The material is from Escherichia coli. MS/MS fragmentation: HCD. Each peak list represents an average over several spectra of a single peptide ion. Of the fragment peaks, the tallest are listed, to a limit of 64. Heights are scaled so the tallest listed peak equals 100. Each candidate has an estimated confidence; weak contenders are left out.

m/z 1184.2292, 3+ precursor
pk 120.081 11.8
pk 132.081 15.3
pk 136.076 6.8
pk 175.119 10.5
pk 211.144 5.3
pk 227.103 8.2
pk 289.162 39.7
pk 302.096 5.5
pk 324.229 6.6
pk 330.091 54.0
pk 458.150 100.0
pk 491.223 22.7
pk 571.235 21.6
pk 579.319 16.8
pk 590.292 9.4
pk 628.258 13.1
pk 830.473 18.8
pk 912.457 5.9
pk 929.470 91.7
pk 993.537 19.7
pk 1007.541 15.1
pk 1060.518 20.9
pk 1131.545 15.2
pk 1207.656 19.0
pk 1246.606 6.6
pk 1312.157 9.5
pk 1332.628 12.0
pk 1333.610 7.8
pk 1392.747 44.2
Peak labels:
120.08,Imm-F
175.12,y1
211.14,internal PI
227.10,internal PE
289.16,y3
302.10,a2
324.23,internal PIL
330.09,b2
458.15,b3
491.22,y5
571.24,b4
590.29,y6
628.26,b5
929.47,y9
1060.52,y10
1131.55,y11
1312.16,y26++
1333.61,y13
Candidates:
1) C(pyrocam)WQLGDANPILFIHDVGAGGLSN(deam)AMPELVSDGGR	80%
2) C(pyrocam)WQLGDAN(deam)PILFIHDVGAGGLSNAMPELVSDGGR	10%
The doubt is over which residue is modified.
Organism: Escherichia coli